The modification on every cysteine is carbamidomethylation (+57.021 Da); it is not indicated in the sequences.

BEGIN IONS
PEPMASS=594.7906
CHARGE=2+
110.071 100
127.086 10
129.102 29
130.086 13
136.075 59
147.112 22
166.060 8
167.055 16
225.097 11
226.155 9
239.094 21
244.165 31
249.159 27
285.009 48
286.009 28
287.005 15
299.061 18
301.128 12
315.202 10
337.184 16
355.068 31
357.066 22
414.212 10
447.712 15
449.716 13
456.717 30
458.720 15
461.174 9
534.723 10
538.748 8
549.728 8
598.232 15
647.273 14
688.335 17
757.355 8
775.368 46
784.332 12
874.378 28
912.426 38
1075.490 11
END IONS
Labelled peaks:
110.071	immonium H
129.102	y1-H2O
130.086	y1-NH3
136.075	immonium Y
147.112	y1
225.097	internal-HS
226.155	y2-H2O
244.165	y2
249.159	a2
301.128	internal-YH
315.202	y3
414.212	b3
447.712	y8-H2O++
456.717	y8++
461.174	internal-SHVD[+21.9819]
688.335	y6
757.355	y7-H2O
775.368	y7
874.378	b7
912.426	y8
1075.490	y9
Assignment: IYHSHVDAPK + a sodium ion in place of a proton (+21.982 Da) (site open)
How sure: good
Source protein: Ceruloplasmin (Cp, P13635); Residues: 177-186; Taxon: Rattus norvegicus

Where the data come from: Biological source: Rattus norvegicus. Sample conditions: method: nanoLC-MS/MS, data-dependent acquisition, label-free. Proteins were digested with trypsin.